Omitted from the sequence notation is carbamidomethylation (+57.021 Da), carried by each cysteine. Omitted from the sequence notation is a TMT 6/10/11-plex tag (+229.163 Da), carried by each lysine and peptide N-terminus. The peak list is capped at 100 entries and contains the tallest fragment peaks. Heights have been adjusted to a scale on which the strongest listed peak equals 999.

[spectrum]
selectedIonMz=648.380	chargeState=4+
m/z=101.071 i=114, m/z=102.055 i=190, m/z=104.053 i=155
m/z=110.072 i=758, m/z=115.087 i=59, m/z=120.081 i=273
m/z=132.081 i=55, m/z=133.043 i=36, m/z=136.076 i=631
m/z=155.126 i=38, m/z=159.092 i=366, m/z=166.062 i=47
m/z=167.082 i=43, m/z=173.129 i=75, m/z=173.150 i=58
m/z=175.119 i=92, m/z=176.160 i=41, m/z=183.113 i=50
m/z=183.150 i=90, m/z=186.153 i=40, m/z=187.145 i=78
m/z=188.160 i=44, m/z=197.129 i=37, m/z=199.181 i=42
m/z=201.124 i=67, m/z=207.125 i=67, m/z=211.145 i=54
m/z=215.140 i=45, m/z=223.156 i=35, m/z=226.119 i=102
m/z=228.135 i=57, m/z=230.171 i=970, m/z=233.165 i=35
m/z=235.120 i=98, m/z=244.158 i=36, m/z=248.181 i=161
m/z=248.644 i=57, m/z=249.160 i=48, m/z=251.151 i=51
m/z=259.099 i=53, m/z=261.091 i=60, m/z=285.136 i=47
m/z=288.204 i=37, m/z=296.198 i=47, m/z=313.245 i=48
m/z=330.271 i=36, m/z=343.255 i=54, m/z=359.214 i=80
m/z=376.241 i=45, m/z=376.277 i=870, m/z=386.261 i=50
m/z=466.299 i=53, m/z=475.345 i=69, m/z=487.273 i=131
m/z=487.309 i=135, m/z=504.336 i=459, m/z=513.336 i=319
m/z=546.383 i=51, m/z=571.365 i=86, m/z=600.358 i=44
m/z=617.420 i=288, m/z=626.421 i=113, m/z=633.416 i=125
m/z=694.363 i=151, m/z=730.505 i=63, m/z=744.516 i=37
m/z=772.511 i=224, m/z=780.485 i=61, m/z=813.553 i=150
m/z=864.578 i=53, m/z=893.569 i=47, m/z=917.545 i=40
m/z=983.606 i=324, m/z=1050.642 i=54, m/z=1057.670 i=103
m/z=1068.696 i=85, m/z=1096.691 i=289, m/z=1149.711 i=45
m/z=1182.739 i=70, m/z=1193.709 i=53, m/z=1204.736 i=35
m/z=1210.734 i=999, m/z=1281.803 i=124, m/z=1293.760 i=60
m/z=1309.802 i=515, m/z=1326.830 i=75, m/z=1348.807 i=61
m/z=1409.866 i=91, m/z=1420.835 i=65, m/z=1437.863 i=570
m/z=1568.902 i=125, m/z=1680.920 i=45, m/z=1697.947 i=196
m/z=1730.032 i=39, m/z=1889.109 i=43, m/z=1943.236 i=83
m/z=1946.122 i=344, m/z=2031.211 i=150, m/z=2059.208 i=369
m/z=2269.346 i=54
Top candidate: KGQPNLNVQMEYLLQK (99%)
Modifications: only the fixed ones
Monoisotopic mass: 2589.4921 Da
Matched intensity: 55%
Cleavages seen: 12 of 15
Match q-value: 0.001
Source protein: Thyroid transcription factor 1-associated protein 26 (CCDC59, Q9P031)
Neutral mass: 2589.491 Da
Labelled peaks: 101.071 is immonium Q | 102.055 is immonium E | 104.053 is immonium M | 136.076 is immonium Y | 226.119 is int QP | 228.135 is int NL | 230.171 is tag ion | 244.158 is y2-NH3++ | 261.091 is int ME | 376.277 is y1+ | 487.309 is y2-NH3+ | 504.336 is y2+ | 617.420 is y3+ | 730.505 is y4+ | 744.516 is a3+ | 772.511 is b3+ | 893.569 is y5+ | 983.606 is b5+ | 1068.696 is a6+ | 1096.691 is b6+ | 1182.739 is a7+ | 1193.709 is b7-NH3+ | 1210.734 is b7+ | 1281.803 is a8+ | 1309.802 is b8+ | 1409.866 is a9+ | 1420.835 is b9-NH3+ | 1437.863 is b9+ | 1568.902 is b10+ | 1680.920 is b11-NH3+ | 1697.947 is b11+

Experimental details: Species of origin: Homo sapiens. The enzyme used for digestion was trypsin. Spectra from Q Exactive HF-X. Where isotope peaks gave a fragment's charge, it was converted to its singly charged m/z.